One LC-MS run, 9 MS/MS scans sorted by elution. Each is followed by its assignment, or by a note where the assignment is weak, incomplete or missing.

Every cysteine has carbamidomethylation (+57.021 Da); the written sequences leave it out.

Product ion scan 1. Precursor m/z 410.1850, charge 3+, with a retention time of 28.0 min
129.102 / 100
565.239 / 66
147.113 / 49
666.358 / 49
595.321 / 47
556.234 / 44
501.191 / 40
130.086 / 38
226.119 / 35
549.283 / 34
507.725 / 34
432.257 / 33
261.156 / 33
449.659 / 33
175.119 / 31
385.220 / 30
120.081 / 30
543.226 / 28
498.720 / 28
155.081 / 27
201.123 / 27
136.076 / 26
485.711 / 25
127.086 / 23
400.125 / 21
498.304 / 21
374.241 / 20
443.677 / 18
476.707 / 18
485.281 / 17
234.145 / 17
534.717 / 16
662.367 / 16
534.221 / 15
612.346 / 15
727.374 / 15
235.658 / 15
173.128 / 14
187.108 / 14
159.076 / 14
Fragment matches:
147.113 y1
507.725 y9++
565.239 y10++
129.102 y1-H2O
130.086 y1-NH3
201.123 y2-NH3
498.720 y9-H2O++
556.234 y10-H2O++
187.108 a2
Likeliest peptide: VDATEQTDLAK with a calcium ion in place of two protons (+37.947 Da) (unlocalised)
Match confidence: possible, 40%

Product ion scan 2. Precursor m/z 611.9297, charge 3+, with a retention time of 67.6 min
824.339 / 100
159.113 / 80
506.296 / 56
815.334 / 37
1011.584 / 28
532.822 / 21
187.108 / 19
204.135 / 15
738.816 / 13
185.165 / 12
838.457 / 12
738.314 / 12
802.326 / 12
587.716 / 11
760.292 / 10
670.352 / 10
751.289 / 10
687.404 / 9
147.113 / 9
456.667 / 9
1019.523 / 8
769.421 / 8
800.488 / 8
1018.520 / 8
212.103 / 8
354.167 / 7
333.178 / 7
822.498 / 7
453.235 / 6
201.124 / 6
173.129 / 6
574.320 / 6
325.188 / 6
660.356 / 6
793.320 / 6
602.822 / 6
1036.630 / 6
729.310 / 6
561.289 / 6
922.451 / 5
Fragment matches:
147.113 y1
333.178 y3
561.289 y5
660.356 y6
922.451 y8
738.314 y13++
824.339 y15++
187.108 b2
729.310 y13-H2O++
815.334 y15-H2O++
159.113 a2
173.129 internal TV-CO
201.124 internal TV
738.816 y13++ M+1
Likeliest peptide: SVGDGETVEFDVVEGEK plus a calcium ion in place of two protons (+37.947 Da), site not determined
Match confidence: possible, 40%

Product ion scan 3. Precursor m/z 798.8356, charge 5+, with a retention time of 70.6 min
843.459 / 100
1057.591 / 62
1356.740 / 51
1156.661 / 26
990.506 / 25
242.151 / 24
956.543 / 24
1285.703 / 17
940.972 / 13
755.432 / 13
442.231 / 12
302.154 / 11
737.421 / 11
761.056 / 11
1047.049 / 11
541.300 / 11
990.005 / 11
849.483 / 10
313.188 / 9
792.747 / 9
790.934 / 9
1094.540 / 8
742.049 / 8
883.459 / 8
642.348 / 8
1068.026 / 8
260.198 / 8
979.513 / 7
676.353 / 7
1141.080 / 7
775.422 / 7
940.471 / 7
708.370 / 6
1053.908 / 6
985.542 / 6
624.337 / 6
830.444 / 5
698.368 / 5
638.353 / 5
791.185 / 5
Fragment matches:
849.483 y15++
956.543 y17++
1053.908 y30+++
830.444 b8
843.459 y7-NH3
Likeliest peptide: APNTSLFVPLTVKPQGPSADGDVGAELTRPLDKNEVKK as its M+1 isotope
Match confidence: possible, 55%

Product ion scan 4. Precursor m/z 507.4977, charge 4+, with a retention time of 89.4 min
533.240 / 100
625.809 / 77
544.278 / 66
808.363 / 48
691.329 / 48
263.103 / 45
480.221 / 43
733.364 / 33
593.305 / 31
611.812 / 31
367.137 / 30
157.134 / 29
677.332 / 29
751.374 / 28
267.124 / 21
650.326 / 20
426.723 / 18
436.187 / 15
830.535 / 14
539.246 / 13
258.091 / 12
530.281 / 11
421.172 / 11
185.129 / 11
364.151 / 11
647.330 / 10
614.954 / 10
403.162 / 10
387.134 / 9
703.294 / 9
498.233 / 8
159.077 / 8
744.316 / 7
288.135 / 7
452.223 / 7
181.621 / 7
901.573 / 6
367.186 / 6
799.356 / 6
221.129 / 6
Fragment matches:
436.187 y3
533.240 y4
267.124 y4++
703.294 y11++
808.363 y13++
185.129 b2
799.356 y13-H2O++
157.134 a2
387.134 internal PCE
Likeliest peptide: AIGAVPLIQGEYMIPCEK with a calcium ion in place of two protons (+37.947 Da) (unlocalised)
Match confidence: possible, 40%

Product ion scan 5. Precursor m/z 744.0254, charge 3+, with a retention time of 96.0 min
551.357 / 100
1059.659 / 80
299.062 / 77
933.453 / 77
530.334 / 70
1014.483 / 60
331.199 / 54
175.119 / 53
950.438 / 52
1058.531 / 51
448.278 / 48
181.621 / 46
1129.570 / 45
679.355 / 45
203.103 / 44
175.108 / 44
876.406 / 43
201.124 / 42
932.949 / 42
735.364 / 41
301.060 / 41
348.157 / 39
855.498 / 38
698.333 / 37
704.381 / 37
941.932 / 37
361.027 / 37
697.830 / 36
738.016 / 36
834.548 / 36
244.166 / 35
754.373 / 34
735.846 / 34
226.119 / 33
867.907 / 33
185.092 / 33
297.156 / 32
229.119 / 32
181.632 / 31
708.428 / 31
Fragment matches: no ion series assigned
Likeliest peptide: none found

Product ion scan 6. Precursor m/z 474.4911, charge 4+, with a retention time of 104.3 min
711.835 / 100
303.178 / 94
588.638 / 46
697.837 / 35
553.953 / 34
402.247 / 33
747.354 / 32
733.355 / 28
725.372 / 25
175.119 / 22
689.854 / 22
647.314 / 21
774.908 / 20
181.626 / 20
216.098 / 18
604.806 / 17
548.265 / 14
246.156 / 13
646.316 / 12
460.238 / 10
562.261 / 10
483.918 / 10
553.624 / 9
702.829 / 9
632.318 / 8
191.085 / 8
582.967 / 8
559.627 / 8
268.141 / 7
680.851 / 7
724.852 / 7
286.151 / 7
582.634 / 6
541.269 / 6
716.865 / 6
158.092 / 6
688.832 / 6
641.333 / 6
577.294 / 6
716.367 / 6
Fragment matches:
175.119 y1
246.156 y2
303.178 y3
402.247 y4
541.269 y11++
641.333 y13++
689.854 y14++
725.372 y15++
774.908 y16++
158.092 y1-NH3
286.151 y3-NH3
632.318 y13-H2O++
680.851 y14-H2O++
716.367 y15-H2O++
716.865 y15-NH3++
191.085 a2
Likeliest peptide: MSQVAPSLSALIGEAVGAR with a calcium ion in place of two protons (+37.947 Da); the site is not settled
Match confidence: probable, 90%
Protein match: Nucleolar protein 56 (Nop56, G3H451)

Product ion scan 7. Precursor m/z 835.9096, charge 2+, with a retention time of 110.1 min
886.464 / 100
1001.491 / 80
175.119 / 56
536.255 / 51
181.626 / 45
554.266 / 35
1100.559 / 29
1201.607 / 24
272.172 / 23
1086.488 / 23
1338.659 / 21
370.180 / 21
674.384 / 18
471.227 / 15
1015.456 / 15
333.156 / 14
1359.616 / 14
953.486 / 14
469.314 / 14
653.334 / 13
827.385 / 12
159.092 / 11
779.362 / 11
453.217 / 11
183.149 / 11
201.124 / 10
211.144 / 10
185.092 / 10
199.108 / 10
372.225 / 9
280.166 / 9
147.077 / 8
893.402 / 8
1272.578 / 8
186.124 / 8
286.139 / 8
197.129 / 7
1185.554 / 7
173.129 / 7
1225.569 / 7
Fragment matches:
147.077 y1
333.156 y2
1015.456 y8
1086.488 y9
1185.554 y10
1272.578 y11
1359.616 y12
211.144 b2
1338.659 b13
183.149 a2
827.385 precursor-NH3++
159.092 imm(W)
Likeliest peptide: IPTSSVAGFDELVWQ with a sodium ion in place of a proton (+21.982 Da); the site is not settled
Match confidence: probable, 90%
Protein match: Protein arginine methyltransferase NDUFAF7 (Ndufaf7, A0A9J7GFV5)

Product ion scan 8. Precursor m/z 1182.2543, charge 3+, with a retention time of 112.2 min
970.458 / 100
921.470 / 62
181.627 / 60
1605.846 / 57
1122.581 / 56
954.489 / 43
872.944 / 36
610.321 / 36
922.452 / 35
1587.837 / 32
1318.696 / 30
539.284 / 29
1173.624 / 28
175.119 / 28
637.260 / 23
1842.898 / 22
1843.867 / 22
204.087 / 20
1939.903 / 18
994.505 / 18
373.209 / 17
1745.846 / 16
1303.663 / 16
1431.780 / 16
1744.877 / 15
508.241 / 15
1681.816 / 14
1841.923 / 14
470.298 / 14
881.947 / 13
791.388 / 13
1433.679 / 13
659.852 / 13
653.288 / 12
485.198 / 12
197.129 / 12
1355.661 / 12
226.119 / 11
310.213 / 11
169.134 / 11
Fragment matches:
373.209 y3
637.260 y5
1939.903 y17
970.458 y17++
470.298 b4
954.489 b9
1122.581 b11
610.321 b12++
1318.696 b13
659.852 b13++
1431.780 b14
1605.846 b16
539.284 y5-H3PO4
1744.877 y16-H3PO4
872.944 y16-H3PO4++
1841.923 y17-H3PO4
921.470 y17-H3PO4++
169.134 b3-H2O++
1587.837 b16-H2O
197.129 internal PV
310.213 internal PVL
485.198 internal PNSGE
508.241 internal PPPTD
Likeliest peptide: KILDPNSGEPAPVLSSPPPTDLSTFLSFPS[Phospho]PEK
Match confidence: likely, 75%
Other possibilities: KILDPNSGEPAPVLSSPPPTDLS[Phospho]TFLSFPSPEK (unlikely, 5%)
The site of the modification is ambiguous.

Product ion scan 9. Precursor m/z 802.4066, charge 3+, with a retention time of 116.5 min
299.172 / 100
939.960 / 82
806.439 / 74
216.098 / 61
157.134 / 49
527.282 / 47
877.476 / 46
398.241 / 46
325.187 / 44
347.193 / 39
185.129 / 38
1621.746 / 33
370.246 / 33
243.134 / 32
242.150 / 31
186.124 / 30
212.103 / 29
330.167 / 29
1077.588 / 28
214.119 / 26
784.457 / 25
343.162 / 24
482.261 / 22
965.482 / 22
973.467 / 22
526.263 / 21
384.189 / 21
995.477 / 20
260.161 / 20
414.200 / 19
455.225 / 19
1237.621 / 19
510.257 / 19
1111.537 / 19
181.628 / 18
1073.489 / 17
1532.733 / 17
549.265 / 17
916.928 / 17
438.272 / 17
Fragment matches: no ion series assigned
Likeliest peptide: unassigned

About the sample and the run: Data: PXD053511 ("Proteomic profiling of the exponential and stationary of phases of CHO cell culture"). The sample derives from Cricetulus griseus. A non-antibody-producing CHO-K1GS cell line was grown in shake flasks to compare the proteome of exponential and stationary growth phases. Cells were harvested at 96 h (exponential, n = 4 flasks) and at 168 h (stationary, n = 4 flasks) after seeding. Conditions of this sample: strain: CHO-K1GS (non-antibody producing); material: cell pellet; medium: CD FortiCHO with 4 mM L-glutamine; treatment: cycloheximide before harvest; dose: 100 µg/ml for 5 min; time: 96 h (exponential phase). Digestion: trypsin. MS instrument: Orbitrap Eclipse | fragmentation: HCD.